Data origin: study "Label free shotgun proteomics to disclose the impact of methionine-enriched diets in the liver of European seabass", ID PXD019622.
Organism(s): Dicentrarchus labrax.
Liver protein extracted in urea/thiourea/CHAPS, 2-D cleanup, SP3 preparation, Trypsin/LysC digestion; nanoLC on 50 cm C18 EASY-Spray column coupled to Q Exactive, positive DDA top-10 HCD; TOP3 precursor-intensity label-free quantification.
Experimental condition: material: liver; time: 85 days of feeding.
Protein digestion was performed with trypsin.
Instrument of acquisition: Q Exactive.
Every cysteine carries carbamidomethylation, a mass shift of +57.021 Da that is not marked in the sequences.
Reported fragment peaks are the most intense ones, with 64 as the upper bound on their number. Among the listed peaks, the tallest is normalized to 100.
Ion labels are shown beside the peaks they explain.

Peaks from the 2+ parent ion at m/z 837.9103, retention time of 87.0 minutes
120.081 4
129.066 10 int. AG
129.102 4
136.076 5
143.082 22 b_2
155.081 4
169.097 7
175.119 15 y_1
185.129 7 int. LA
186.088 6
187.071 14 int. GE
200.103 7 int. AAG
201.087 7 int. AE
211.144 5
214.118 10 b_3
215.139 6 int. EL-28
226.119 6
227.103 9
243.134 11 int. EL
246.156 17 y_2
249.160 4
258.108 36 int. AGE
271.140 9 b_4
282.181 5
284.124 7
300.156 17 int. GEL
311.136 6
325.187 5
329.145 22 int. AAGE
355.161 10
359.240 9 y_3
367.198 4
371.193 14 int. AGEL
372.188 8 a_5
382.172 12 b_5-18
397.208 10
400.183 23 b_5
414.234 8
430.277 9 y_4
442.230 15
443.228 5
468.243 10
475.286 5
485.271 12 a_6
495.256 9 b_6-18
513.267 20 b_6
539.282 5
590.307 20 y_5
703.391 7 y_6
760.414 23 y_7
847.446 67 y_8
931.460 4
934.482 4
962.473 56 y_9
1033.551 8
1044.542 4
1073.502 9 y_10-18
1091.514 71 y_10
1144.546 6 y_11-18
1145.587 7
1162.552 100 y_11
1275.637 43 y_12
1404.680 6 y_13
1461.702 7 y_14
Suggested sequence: AAAGELAEDSGLCALAR, probability 0.99
Formula: C68H115N21O26S
Error: +1.1 ppm
Bond coverage: 15 of 16
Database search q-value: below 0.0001
Source protein: EF-hand domain-containing protein (efhd2, A0A8P4KKH4)
Protein positions: 153-169
Precursor neutral mass: 1673.806 Da